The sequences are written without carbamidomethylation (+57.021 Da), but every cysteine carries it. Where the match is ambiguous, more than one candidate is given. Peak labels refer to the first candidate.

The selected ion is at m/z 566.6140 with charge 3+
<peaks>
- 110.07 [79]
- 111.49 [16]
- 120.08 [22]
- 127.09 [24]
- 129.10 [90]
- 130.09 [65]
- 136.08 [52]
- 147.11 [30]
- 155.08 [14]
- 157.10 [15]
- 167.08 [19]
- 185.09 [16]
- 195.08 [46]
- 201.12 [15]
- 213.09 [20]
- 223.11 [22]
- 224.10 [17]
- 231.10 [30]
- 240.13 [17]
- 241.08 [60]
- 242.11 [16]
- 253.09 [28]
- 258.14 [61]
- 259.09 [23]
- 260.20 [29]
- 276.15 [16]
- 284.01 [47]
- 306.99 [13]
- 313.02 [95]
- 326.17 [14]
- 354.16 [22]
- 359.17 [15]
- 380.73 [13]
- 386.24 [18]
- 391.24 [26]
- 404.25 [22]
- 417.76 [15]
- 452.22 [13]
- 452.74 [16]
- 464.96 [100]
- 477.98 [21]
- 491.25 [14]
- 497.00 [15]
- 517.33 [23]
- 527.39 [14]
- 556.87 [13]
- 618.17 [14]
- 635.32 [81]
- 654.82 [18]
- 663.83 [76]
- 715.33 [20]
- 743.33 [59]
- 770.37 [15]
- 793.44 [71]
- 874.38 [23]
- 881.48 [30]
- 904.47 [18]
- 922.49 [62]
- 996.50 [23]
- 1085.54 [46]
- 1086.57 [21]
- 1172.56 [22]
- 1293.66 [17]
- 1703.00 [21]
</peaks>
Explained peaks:
- y1 +K, 147.11
- y2 +E, 276.15
- y3 +K, 404.25
- y4 +L, 517.33
- y6 +EF, 793.44
- y7 +E, 922.49
- y8 +Y, 1085.54
- y9 +S, 1172.56
- y10++ +P, 635.32
- y11++ +G, 663.83
- b2 +Q(deam)E, 259.09
- y1-H2O, 129.10
- y1-NH3, 130.09
- y2-H2O, 258.14
- y3-H2O, 386.24
- y7-H2O, 904.47
- y7-H2O++, 452.74
- y11-H2O++, 654.82
- b2-H2O, 241.08
- b3-H2O, 354.16
- a2, 231.10
- int GP-CO, 127.09
- int GP, 155.08
- int PS-CO, 157.10
- int PS-H2O, 167.08
- int PS, 185.09
- int GPS-H2O, 224.10
- int GPS, 242.11
- Imm-F, 120.08
- Imm-Y, 136.08
Rank 1: Q(deam)EIGPSYEEFLKEK - 0.99
Chemical formula: C77H116N16O27; Share of listed intensity explained: 53%; Bond coverage: 11 of 13; From protein: Centrosomal AT-AC splicing factor (CENATAC, Q86UT8); Location: 256-269; Taxon: Homo sapiens; Observed mass: 1696.820 Da

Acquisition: The sample material stems from Homo sapiens. Fragmentation method: HCD.